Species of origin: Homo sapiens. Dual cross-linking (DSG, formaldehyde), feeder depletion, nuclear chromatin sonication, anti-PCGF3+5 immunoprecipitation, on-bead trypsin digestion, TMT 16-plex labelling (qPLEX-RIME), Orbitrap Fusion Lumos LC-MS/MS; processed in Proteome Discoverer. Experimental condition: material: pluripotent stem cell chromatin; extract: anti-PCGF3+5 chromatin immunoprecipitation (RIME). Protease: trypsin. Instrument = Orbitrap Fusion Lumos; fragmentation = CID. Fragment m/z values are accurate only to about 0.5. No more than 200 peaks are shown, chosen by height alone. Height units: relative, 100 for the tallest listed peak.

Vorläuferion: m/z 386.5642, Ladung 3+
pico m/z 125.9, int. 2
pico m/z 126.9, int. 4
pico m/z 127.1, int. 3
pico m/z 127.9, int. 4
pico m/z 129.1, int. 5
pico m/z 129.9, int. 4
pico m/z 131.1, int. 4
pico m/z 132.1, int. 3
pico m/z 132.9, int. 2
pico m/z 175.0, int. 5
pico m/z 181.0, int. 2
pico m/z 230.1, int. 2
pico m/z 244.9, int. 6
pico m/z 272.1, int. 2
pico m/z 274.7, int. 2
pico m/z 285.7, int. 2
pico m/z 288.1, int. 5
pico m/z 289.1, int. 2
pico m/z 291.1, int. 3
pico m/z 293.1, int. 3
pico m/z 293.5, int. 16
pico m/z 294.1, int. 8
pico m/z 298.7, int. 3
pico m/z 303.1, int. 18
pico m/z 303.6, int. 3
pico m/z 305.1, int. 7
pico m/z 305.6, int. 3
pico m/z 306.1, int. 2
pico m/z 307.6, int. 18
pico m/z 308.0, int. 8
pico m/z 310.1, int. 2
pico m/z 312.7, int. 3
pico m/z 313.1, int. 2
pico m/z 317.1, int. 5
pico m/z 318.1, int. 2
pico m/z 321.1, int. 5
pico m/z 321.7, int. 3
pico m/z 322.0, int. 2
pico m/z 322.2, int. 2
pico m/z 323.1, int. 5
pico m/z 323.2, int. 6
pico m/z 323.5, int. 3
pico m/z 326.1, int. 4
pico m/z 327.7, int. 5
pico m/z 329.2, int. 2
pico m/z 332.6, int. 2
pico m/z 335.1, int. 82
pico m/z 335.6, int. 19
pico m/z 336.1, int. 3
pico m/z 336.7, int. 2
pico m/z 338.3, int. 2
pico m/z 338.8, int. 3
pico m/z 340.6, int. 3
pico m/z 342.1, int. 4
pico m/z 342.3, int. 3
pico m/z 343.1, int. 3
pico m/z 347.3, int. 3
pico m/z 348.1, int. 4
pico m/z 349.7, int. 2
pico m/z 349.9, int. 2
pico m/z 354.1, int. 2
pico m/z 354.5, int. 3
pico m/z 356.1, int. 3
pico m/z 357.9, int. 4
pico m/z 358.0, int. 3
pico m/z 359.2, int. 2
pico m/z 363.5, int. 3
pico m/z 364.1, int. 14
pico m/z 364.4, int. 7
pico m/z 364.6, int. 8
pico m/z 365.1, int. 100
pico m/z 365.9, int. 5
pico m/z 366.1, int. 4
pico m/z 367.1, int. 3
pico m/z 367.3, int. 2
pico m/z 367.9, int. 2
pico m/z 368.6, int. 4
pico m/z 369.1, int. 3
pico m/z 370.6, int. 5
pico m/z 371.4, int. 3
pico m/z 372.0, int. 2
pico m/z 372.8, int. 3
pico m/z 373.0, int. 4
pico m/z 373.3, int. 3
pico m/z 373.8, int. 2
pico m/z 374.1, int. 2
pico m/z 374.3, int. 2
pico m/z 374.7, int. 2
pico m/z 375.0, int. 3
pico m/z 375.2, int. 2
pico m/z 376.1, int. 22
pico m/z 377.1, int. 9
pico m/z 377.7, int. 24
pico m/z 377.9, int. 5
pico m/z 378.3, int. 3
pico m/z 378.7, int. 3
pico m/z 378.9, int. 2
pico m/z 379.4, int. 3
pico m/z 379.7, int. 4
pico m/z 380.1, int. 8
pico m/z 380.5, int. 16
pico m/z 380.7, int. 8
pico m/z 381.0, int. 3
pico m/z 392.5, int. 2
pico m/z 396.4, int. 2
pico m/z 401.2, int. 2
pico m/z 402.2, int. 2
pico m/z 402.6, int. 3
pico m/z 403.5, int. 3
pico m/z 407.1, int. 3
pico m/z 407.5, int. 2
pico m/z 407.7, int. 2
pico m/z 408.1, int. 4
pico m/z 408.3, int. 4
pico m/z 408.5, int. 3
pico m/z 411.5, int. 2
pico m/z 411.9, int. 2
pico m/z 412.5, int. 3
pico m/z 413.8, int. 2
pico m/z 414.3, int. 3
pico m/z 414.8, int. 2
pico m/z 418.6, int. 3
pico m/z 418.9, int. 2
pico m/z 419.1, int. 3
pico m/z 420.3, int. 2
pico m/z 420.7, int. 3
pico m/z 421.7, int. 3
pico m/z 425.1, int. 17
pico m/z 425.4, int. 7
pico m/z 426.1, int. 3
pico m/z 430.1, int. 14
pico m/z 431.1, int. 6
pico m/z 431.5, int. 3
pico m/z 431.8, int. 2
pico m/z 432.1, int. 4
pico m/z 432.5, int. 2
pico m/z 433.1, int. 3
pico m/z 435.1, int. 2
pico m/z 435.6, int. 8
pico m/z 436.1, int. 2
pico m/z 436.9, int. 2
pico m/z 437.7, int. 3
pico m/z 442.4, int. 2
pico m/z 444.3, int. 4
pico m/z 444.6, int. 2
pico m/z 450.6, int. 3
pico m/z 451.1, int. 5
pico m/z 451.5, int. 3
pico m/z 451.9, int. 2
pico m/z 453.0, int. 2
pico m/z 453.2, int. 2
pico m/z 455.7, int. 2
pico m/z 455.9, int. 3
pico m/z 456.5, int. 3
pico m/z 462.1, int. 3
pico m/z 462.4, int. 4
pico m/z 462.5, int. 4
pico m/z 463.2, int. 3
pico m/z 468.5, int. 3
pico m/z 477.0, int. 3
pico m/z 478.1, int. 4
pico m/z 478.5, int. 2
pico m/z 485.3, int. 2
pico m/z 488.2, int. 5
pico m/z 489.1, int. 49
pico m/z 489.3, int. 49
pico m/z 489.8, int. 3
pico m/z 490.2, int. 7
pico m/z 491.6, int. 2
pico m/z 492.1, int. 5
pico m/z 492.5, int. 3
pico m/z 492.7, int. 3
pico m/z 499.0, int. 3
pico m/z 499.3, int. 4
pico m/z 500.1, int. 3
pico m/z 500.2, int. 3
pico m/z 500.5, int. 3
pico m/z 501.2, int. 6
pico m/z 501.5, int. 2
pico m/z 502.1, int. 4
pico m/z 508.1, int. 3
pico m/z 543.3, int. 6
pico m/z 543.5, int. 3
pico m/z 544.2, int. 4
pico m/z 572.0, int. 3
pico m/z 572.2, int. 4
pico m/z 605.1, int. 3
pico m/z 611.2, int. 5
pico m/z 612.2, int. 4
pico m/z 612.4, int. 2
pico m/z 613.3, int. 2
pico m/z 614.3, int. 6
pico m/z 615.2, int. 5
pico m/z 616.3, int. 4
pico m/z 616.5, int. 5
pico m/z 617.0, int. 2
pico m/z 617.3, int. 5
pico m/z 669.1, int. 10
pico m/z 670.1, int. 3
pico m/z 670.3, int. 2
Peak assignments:
y(3): 425.1
y(5): 669.1
y(5)^2: 335.1
b(1): 376.1
b(2): 489.1
precursor-H2O^3: 380.5
y(5) M+1: 670.1
Suggested sequence: (+304.21)-ALPM(+15.99)HIR 98%
Modified residues: a TMTpro tag on the N-terminus and oxidation on M4 | Elemental formula: C45[13C]7H89N13[15N]2O12S | Mass error: -0.3 ppm | Share of listed intensity explained: 18% | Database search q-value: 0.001 | Protein's organism: Bos taurus | Residues whose order the peaks leave open: P3-M4, H5-R7